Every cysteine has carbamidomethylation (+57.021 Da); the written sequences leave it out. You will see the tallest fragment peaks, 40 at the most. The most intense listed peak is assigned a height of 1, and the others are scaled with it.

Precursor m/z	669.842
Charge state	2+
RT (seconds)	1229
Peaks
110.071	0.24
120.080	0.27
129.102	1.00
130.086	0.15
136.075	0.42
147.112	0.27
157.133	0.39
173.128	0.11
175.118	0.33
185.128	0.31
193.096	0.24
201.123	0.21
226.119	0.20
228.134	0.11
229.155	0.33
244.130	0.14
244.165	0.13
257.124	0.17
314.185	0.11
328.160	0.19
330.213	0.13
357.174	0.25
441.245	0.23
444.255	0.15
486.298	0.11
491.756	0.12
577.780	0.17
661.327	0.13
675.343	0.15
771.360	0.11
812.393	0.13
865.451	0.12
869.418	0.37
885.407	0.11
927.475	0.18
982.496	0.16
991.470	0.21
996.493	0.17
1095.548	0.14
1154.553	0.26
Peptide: AIGDIGHNDSIAR
Chance of being right: 0.99
Mods: none
Molecular formula: C55H91N19O20
Calculated mass: 1337.6688 Da
Precursor neutral mass: 1337.669 Da
Residues whose order the peaks leave open: A1-I2, G3-D4, N8-A12
Ions assigned:
* 175.12 = y1
* 675.34 = y6
* 812.39 = y7
* 869.42 = y8
* 982.50 = y9
* 491.76 = y9 2+
* 1154.55 = y11
* 577.78 = y11 2+
* 185.13 = b2
* 357.17 = b4
* 157.13 = a2
* 661.33 = p-NH3 2+
* 110.07 = immonium H

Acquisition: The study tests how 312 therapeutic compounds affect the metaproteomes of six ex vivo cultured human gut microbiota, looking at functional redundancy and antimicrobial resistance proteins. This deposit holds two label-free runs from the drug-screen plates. Recorded for this sample: organism: human gut metagenome; material: feces (ex vivo cultured gut microbiota). Protein cleavage by trypsin. Instrument = Orbitrap Exploris 480; fragmentation = HCD.